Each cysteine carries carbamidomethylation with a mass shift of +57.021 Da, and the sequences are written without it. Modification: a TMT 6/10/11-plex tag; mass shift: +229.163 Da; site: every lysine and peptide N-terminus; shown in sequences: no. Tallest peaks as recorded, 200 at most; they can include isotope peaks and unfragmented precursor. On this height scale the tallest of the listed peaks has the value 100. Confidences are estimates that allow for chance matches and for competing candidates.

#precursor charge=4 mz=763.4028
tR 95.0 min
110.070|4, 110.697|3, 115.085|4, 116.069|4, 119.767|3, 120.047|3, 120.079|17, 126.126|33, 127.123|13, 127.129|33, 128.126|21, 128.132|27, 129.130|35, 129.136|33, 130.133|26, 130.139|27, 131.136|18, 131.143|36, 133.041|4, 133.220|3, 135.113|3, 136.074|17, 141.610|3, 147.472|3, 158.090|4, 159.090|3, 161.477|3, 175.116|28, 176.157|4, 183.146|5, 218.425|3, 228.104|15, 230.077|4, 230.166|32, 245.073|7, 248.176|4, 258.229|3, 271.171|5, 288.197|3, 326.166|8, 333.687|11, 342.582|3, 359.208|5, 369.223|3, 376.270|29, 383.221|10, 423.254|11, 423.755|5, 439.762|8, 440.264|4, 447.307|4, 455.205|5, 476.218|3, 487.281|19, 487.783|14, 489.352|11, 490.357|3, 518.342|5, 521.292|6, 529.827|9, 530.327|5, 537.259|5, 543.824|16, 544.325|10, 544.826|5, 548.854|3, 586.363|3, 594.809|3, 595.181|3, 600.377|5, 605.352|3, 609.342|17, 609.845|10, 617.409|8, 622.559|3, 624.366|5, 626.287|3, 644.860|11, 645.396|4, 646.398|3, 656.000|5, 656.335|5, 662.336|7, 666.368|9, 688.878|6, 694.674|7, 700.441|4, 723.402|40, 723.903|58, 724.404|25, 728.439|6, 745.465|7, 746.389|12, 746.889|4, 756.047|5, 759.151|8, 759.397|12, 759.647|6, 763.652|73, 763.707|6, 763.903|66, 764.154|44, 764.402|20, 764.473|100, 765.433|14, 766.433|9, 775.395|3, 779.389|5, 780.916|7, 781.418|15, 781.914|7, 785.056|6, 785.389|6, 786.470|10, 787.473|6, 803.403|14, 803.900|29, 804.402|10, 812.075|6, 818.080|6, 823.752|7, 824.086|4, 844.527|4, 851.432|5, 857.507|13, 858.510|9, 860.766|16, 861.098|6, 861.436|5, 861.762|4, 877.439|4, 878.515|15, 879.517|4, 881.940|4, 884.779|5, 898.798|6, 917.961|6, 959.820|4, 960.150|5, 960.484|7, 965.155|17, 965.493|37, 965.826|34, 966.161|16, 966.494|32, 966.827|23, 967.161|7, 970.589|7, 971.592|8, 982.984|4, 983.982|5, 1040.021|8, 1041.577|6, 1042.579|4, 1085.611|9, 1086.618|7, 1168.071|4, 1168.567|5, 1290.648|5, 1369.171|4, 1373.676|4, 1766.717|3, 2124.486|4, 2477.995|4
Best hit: EKEQLMASDDFGRDLASVQALLR
Confidence: 99%
PTMs: only the fixed ones
Monoisotopic mass: 3049.6272 Da
Mass error: -14.8 ppm
Cleavages seen: 16 of 22
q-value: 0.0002
From protein: Spectrin alpha chain, non-erythrocytic 1 (Sptan1, P16546)
Location: 273-295
Organism: Mus musculus
Neutral mass: 3049.582 Da
Residues the ladder does not order: S8-D9, F11-R13, S17-V18, Q19-L21
Annotated peaks: 120.08 = imm. F; 126.13 = reporter ion; 127.12 = reporter ion; 127.13 = reporter ion; 128.13 = reporter ion; 128.13 = reporter ion; 129.13 = reporter ion; 129.14 = reporter ion; 130.13 = reporter ion; 130.14 = reporter ion; 131.14 = reporter ion; 131.14 = reporter ion; 158.09 = y1-NH3+; 175.12 = y1+; 230.17 = whole tag; 271.17 = y2-NH3+; 288.20 = y2+; 359.21 = b1+; 423.25 = b3++; 423.76 = b3++ M+1; 476.22 = int DFGR; 487.28 = b4++; 487.78 = b4++ M+1; 543.82 = b5++; 544.33 = b5++ M+1; 544.83 = b5++ M+2; 600.38 = y5+; 609.34 = b6++; 609.85 = b6++ M+1; 644.86 = b7++; 656.00 = b13+++; 656.34 = b13+++ M+1; 723.40 = y13++; 723.90 = y13++ M+1; 724.40 = y13++ M+2; 728.44 = int KEQL; 759.15 = precursor-NH3++++; 759.40 = precursor-NH3++++ M+1; 759.65 = precursor-NH3++++ M+2; 780.92 = y14++; 786.47 = y7+; 787.47 = y7+ M+1; 803.40 = b10++; 857.51 = y8+; 858.51 = y8+ M+1; 881.94 = y16++; 970.59 = y9+; 971.59 = y9+ M+1; 982.98 = y18++; 1085.61 = y10+; 1086.62 = y10+ M+1; 1168.07 = y21++; 1168.57 = y21++ M+1; 1373.68 = b21-NH3++

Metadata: Sample origin: Mus musculus. Digestion enzyme: trypsin. Mass spectrometer Orbitrap Exploris 240, fragmentation HCD.